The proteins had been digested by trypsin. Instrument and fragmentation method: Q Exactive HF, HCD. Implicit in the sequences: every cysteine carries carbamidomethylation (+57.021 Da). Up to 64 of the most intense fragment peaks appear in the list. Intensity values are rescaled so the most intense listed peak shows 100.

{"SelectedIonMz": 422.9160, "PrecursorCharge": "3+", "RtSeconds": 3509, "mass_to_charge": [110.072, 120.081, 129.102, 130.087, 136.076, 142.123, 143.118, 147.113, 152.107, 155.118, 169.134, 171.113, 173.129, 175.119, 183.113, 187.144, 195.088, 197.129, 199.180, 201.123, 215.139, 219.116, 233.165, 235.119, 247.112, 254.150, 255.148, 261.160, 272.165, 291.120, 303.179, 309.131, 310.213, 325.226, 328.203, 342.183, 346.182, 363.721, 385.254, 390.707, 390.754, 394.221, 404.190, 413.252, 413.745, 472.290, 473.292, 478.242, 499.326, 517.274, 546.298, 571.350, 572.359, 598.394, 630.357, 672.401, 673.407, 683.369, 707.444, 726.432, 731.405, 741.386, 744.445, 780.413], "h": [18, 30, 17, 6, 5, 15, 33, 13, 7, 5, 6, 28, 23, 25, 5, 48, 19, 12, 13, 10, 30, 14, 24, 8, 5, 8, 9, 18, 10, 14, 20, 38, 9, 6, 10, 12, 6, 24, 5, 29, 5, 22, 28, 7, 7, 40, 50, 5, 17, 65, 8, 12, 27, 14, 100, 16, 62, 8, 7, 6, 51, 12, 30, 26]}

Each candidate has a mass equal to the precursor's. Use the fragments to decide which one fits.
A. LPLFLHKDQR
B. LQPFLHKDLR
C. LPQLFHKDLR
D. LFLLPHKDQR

Answer: D

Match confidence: very strong
Explained peaks: 120.081 = imm F, 390.707 = y(6) 2+, 780.413 = y(6), 175.119 = y(1), 233.165 = a(2), 303.179 = y(2), 110.072 = imm H, 261.160 = b(2), 342.183 = y(5) 2+, 546.298 = y(4), 683.369 = y(5)